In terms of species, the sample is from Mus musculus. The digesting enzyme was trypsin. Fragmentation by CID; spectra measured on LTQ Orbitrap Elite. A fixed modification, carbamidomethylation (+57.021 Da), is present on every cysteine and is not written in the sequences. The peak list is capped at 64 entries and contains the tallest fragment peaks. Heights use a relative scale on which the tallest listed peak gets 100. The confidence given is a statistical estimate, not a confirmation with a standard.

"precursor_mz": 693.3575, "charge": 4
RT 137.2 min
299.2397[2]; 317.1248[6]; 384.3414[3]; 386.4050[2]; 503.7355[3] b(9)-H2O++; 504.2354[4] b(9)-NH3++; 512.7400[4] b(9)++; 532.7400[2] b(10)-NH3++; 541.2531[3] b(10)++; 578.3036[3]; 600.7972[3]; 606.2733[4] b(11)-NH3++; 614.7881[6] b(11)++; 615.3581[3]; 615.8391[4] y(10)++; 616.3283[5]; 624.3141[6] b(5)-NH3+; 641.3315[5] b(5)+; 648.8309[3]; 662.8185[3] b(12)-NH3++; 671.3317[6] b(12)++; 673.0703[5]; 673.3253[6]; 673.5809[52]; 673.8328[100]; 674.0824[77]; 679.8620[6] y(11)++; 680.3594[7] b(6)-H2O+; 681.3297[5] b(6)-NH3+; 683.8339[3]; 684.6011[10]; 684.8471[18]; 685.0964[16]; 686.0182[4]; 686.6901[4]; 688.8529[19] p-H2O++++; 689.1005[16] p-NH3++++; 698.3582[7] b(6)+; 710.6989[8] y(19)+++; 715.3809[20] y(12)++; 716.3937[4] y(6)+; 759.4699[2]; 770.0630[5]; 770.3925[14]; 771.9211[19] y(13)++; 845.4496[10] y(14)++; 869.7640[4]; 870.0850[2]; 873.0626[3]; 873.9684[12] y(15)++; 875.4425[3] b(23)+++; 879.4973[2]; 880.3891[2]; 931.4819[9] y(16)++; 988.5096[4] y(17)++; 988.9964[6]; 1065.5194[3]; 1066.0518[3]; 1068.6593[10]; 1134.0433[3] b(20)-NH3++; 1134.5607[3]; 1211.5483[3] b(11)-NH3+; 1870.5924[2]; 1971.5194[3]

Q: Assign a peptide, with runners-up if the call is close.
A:
#1 QNREIGPNDGFLAQLCQLNDRLAK: very strong

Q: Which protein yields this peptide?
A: Dual specificity protein phosphatase 3 (Dusp3, Q9D7X3), residues 156 to 179.

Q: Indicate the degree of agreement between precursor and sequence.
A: Theoretical m/z = 693.3568, thus error = +1.0 ppm.

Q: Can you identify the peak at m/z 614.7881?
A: The signal at m/z 614.7881 is annotated b(11)++: the first 11 residues (QNREIGPNDGF), charge 2+.